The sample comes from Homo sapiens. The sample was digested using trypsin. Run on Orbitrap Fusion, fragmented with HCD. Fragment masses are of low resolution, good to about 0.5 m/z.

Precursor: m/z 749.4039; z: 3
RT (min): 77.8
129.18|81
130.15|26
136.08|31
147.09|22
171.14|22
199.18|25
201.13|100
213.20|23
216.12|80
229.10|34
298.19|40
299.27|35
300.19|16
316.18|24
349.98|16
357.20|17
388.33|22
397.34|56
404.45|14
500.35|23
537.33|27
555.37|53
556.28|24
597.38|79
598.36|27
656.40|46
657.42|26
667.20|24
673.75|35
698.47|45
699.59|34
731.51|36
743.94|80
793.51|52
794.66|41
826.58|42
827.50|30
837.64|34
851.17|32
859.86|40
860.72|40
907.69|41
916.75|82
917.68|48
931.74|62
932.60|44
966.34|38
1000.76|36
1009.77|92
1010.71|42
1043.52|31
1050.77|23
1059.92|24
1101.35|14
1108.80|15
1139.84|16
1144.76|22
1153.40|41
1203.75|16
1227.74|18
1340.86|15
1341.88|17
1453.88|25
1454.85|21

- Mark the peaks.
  [(129.18, "y1-H2O"), (147.09, "y1"), (201.13, "a2"), (229.10, "b2"), (298.19, "b3-H2O"), (316.18, "b3"), (397.34, "y7 2+ or b4-H2O"), (500.35, "a5"), (537.33, "y5-H2O"), (555.37, "y5"), (556.28, "y5 isotope"), (597.38, "b16 3+"), (656.40, "y6"), (657.42, "y6 isotope"), (673.75, "y18 3+"), (793.51, "y7"), (859.86, "y15 2+"), (916.75, "y16 2+"), (966.34, "y17 2+"), (1009.77, "y18 2+"), (1043.52, "b9"), (1050.77, "b19 2+"), (1203.75, "y11"), (1227.74, "b11"), (1340.86, "b12"), (1453.88, "b13"), (1454.85, "b13 isotope")]

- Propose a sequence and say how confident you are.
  {"DLSVLMDRLPSLLHTPSSHK": "secure, 99%"}

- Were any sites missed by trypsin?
  Missed sites: 1, after R8.